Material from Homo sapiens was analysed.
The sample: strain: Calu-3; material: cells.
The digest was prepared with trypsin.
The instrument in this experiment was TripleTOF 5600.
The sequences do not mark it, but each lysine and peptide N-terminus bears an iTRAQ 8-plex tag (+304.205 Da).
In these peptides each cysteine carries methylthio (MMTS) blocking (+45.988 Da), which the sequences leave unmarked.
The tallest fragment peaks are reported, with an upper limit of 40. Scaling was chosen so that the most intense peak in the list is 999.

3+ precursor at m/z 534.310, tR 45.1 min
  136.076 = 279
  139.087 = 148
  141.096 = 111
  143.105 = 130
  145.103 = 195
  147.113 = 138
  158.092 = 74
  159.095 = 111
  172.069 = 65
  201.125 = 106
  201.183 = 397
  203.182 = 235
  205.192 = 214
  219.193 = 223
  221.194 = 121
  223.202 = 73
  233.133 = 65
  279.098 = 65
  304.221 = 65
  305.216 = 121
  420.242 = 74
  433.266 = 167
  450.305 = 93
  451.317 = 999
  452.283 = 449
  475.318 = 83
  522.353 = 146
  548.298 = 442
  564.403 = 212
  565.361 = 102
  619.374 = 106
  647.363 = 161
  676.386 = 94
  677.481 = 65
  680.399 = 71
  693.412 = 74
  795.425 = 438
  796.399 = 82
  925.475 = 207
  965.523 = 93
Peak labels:
| m/z | ion |
|---|---|
| 451.317 | y1 |
| 452.283 | b1 |
| 795.425 | b4 |
| 522.353 | y2 |
| 619.374 | y3-NH3 |
| 565.361 | b2 |
| 676.386 | y4-NH3 |
| 965.523 | b6 |
| 693.412 | y4 |
| 680.399 | b3 |
Interpretation: FLDDLGNAK, confident, 99%
Molecular formula: C58[13C]14H117N17[15N]2O21; Theoretical neutral mass: 1599.9082 Da; Share of listed intensity explained: 36%; Bonds covered: 8 of 8; Protein match: BAG family molecular chaperone regulator 2 (BAG2, O95816); Residues: 124-132; Protein's organism: Homo sapiens; Measured neutral mass: 1599.908 Da